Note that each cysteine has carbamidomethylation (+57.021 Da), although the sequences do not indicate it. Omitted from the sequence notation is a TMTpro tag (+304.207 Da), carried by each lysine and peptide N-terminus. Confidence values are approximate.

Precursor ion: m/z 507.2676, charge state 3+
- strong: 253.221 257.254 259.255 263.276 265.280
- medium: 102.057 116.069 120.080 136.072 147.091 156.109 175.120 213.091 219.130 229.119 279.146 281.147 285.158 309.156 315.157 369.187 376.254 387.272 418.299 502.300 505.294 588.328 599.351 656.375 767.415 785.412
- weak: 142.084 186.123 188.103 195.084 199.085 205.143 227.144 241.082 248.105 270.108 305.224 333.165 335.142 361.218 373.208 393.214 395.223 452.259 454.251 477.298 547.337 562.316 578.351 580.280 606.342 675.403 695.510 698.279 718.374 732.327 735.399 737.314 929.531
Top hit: AETEEGPDVLR - 99%
Modified residues: only the fixed ones
Calculated mass: 1518.7850 Da
Explained intensity: 19%
Bond coverage: 9 of 10
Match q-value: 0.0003
Species: Cricetulus griseus
Marked peaks: y1 (175.120) | b1 (376.254) | y3 (387.272) | y7++ (393.214) | a2 (477.298) | y4 (502.300) | b2 (505.294) | a3 (578.351) | b3-H2O (588.328) | y5 (599.351) | b3 (606.342) | y6 (656.375) | b4 (735.399) | y7-H2O (767.415) | y7 (785.412)

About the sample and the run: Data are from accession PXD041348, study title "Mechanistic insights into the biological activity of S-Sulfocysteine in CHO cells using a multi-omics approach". The analysed material came from Cricetulus griseus. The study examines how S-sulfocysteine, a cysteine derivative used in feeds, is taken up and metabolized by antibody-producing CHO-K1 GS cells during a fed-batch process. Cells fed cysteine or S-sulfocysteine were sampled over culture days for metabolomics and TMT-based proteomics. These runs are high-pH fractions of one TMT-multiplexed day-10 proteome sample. Sample conditions: run type: fraction series; strain: CHO-K1 GS; material: cells; extract: tryptic peptides, high pH reversed-phase fraction; fraction: fraction 1. Protein cleavage by trypsin. Source instrument: timsTOF Pro.